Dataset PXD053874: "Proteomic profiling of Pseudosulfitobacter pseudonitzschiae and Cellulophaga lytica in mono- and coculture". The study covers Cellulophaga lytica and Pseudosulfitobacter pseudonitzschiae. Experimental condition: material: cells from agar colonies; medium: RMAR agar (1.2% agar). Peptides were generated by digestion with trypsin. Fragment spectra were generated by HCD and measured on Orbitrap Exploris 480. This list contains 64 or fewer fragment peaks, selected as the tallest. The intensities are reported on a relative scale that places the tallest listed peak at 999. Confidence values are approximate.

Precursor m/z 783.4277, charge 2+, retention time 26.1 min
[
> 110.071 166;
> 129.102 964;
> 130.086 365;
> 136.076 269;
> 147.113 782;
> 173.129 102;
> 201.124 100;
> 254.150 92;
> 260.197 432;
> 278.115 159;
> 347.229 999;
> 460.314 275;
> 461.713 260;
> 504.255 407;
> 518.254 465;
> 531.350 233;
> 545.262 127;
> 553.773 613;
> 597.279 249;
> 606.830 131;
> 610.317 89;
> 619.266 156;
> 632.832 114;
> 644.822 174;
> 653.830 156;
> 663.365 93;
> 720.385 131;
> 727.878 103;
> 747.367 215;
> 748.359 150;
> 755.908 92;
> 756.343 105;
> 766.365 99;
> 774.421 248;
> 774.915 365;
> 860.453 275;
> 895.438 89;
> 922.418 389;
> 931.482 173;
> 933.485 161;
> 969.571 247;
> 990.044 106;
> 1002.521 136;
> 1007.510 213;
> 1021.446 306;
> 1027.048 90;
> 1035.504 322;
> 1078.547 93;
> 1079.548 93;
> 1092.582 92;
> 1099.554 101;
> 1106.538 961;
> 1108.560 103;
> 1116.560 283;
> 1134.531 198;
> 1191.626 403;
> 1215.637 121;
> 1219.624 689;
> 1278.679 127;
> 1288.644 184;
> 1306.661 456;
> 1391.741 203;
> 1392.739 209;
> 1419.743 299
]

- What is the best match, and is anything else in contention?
  YNYRPNNIAISLK
Certainty: 0.99
Close rivals: none close

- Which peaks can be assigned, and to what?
  129.102 y1-H2O; 130.086 y1-NH3; 136.076 imm. Y; 147.113 y1; 173.129 internal IS-CO; 201.124 internal IS; 260.197 y2; 278.115 b2; 347.229 y3; 460.314 y4; 461.713 b7++; 518.254 b8++; 531.350 y5; 545.262 b9-NH3++; 553.773 b9++; 597.279 b4; 610.317 b10++; 644.822 b11-H2O++; 653.830 b11++; 774.421 prec-H2O++; 774.915 prec-NH3++; 922.418 b7; 969.571 y9; 1007.510 a8; 1035.504 b8; 1078.547 a9; 1079.548 a9 isotope; 1106.538 b9; 1191.626 a10; 1219.624 b10; 1288.644 b11-H2O; 1306.661 b11; 1391.741 a12; 1392.739 a12 isotope; 1419.743 b12

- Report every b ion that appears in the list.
  b2, b4, b7, b8, b9, b10, b11 and b12.

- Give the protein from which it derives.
  Transcriptional regulator, LacI family (Celly_0843, F0RCY8, Cellulophaga lytica), residues 46 to 58.